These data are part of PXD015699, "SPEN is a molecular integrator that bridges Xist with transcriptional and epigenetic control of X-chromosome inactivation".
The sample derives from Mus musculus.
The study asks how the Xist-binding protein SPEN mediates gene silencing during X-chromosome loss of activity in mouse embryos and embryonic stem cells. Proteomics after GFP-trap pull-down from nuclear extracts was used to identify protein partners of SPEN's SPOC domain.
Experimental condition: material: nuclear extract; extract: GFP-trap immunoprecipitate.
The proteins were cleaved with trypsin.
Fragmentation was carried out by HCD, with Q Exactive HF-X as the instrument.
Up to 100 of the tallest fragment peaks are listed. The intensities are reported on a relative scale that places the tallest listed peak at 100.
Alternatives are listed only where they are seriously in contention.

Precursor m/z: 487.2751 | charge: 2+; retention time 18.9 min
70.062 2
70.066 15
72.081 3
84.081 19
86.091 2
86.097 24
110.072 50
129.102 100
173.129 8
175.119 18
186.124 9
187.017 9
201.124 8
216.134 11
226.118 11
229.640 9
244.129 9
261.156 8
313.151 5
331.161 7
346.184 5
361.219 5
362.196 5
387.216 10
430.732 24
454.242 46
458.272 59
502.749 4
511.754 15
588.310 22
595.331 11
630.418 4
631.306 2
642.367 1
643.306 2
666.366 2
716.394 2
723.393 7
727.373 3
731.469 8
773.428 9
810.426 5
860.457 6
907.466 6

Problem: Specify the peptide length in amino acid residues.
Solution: 9 residues long.

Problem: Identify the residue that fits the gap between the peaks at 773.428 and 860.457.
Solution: Measured gap 87.029 versus residue mass 87.032: a match to serine (S).

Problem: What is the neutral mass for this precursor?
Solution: The expression (m/z − 1.00728) × 2 evaluates to 972.536 Da.

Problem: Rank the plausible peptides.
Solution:
#1 LSGKEINGR [high, 99%]

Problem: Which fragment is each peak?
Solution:
175.119 → y1
346.184 → y3
588.310 → y5
773.428 → y7
387.216 → y7(2+)
860.457 → y8
430.732 → y8(2+)
201.124 → b2
173.129 → a2
84.081 → immonium K-17
86.097 → immonium L/I

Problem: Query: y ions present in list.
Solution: y1, y3, y5, y7 and y8.

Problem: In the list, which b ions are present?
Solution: b2.

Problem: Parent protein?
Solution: Serine/arginine-rich splicing factor 5 (Srsf5, O35326), residues 164 to 172.